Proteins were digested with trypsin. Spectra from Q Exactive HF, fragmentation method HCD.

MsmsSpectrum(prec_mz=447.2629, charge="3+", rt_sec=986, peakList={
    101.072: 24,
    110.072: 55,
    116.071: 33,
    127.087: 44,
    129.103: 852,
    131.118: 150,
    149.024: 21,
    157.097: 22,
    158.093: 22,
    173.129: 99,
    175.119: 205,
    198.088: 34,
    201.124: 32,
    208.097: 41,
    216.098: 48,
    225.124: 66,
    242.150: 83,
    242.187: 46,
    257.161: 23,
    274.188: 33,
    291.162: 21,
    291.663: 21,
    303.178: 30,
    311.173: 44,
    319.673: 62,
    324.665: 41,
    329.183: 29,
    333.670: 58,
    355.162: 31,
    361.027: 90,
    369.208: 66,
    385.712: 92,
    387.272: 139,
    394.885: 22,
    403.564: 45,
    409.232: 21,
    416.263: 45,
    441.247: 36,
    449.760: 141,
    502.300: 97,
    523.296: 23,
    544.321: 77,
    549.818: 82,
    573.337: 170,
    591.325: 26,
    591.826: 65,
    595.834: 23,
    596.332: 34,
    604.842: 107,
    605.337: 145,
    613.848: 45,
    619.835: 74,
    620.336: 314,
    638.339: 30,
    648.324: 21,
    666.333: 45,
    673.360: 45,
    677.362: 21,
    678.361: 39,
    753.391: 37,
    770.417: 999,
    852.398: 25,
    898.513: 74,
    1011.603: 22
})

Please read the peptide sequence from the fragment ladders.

Given a precursor m/z of 447.2629 and a charge of 3+, the neutral mass equals 1338.767 Da.

Starting from water plus a proton (19.018), the y series reads from the C-terminus:
y1 175.119: +156.101 = R
y2 303.178: +128.059 = Q
y3 416.263: +113.085 = L/I
y4 544.321: +128.058 = Q
y5 673.360: +129.039 = E
y6 770.417: +97.057 = P
y7 898.513: +128.096 = K
y8 1011.603: +113.090 = L/I
Final y -> MH+: 328.17 = an open gap

b series (read from the N-terminus; start 1.007, a proton):
b2 242.150: +241.143 = a gap that could be L/I + Q
b3 329.183: +87.033 = S

That gives <241.143>SLKPEQLQR; these steps do not settle the rest. L stands for leucine or isoleucine, which have the same mass.

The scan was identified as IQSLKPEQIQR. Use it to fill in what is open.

241.143 = IQ (calculated 241.143)
Whole peptide: calculated 1338.762 Da, measured 1338.767.

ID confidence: 0.99
Marked peaks:
ion	m/z
immonium Q	101.07
y(1)-NH3	158.09
int(SL-CO)	173.13
y(1)	175.12
int(QS-H2O)	198.09
int(SL)	201.12
int(QS)	216.10
b(2)-NH3	225.12
b(2)	242.15
int(LK)	242.19
y(2)	303.18
b(3)-H2O	311.17
b(3)	329.18
int(PEQ)	355.16
y(6)^2	385.71
y(3)	416.26
y(7)-NH3^2	441.25
y(7)^2	449.76
y(4)	544.32
y(9)^2	549.82
y(10)-H2O^2	604.84
y(10)-NH3^2	605.34
y(10)^2	613.85
y(5)	673.36
y(6)-NH3	753.39
y(6)	770.42
y(7)	898.51
y(8)	1011.60
Apparently also in the isolation window: VGHRDTVADLVR, charge 3, m/z 446.58; its peaks: b(2) 157.10, y(2) 274.19, y(3) 387.27, y(4) 502.30, y(5) 573.34, b(6) 666.33